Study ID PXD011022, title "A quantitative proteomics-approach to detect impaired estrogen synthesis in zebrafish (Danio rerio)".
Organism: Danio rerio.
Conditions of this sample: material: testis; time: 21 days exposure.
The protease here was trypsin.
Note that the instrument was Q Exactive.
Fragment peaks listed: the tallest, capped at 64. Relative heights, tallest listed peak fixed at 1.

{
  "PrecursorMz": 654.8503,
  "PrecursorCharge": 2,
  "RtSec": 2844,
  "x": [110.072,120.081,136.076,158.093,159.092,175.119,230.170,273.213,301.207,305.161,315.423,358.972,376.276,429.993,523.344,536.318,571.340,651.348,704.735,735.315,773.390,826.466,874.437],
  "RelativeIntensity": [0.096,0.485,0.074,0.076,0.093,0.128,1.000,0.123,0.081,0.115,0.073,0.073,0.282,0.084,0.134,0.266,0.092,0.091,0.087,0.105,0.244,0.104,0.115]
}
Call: [+229.1629]-AELDDTIFR, near certain
Chemical formula: C55[13C]4H94N13[15N]O19 | Calculated monoisotopic mass: 1307.6924 Da | Precursor error: -4.9 ppm | Explained intensity: 68% | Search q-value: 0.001 | Protein match: Non-POU domain-containing octamer-binding protein isoform X1 (nono, A0AC58JHG1)
Peak identities:
120.081 → immonium F
158.093 → y1-NH3
175.119 → y1
230.170 → cleaved tag
273.213 → a1
301.207 → b1
305.161 → y2-NH3
536.318 → y4
651.348 → y5
773.390 → b5
874.437 → b6